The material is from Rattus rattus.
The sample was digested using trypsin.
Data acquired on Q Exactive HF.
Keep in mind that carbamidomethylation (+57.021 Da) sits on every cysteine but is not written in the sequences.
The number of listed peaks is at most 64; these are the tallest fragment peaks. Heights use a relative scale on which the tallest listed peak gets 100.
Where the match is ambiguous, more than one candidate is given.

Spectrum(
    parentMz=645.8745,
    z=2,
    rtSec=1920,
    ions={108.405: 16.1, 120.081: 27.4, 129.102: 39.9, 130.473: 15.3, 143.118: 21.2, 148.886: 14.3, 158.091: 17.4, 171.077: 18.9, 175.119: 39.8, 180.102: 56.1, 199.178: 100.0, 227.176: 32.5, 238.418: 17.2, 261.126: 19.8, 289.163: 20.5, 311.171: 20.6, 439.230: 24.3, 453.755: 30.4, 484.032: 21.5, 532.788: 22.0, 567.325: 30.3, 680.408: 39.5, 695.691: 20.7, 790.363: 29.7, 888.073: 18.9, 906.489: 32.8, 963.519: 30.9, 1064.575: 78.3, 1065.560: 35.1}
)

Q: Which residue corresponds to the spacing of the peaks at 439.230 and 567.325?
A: A residue mass of 128.095, that of lysine (K), matches the observed gap of 128.095.

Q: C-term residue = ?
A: Arginine, i.e. R.

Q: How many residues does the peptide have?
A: Residues: 11.

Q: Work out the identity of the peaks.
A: 175.119 y1, 439.230 y3, 567.325 y4, 680.408 y5, 906.489 y7, 453.755 y7++, 963.519 y8, 1064.575 y9, 532.788 y9++, 227.176 b2, 158.091 y1-NH3, 199.178 a2

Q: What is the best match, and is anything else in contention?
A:
1. IITGPEIKYTR, 99%

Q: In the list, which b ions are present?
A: b2.

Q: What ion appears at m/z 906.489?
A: m/z: 906.489 | Ion: y7 | Description: the last 7 residues (PEIKYTR), charge 1+

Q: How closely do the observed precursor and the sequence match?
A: The calculated m/z is 645.8744, so the error is +0.1 ppm.